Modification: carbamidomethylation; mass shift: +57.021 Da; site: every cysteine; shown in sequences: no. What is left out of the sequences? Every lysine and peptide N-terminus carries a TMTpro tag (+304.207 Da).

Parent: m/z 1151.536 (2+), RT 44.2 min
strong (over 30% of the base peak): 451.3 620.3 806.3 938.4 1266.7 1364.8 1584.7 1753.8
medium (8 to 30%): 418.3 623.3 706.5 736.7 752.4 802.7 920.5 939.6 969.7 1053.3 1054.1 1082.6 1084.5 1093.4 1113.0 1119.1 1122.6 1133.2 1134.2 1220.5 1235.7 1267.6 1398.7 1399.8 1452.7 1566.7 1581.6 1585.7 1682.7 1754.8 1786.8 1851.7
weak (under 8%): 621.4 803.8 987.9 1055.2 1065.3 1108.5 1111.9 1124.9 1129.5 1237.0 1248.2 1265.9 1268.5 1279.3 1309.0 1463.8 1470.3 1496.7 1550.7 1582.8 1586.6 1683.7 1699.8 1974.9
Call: LSDGEYIS(ph)DGEEGDK
How sure: almost certain
Runners-up: n/a
Mods: phosphorylation on S8
Monoisotopic mass: 2301.0547 Da
Matched intensity: 75%
Backbone bonds with an ion: 9 of 14
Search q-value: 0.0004
Assigned peaks: 418.3 b1; 451.3 y1; 620.3 b3; 621.4 b3 13C; 623.3 y3; 752.4 y4; 806.3 b5; 920.5 y6-H2O; 938.4 y6; 939.6 y6 13C; 969.7 b6; 1082.6 b7; 1122.6 y8-H3PO4; 1220.5 y8; 1235.7 y9-H3PO4; 1266.7 b9-H3PO4; 1267.6 b9-H3PO4 13C; 1398.7 y10-H3PO4; 1399.8 y10-H3PO4 13C; 1452.7 b11-H3PO4; 1496.7 y10; 1550.7 b11; 1581.6 b12-H3PO4; 1582.8 b12-H3PO4 13C; 1584.7 y12-H3PO4; 1585.7 y12-H3PO4 13C; 1682.7 y12; 1683.7 y12 13C; 1699.8 y13-H3PO4; 1753.8 b14-H3PO4; 1754.8 b14-H3PO4 13C; 1786.8 y14-H3PO4; 1851.7 b14

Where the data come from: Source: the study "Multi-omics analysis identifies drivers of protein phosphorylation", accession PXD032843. Organism of origin: Mus musculus. Conditions of this sample: strain: Collaborative Cross strains (mixed in multiplex); material: kidney; treatment: fasted 6 hours; extract: Fe-NTA phosphopeptide enrichment; multiplexed samples: male and female mice of 58 Collaborative Cross strains plus pooled reference. enzyme=trypsin. Which fragmentation method? CID. Expect fragment mass errors of up to 0.5 m/z.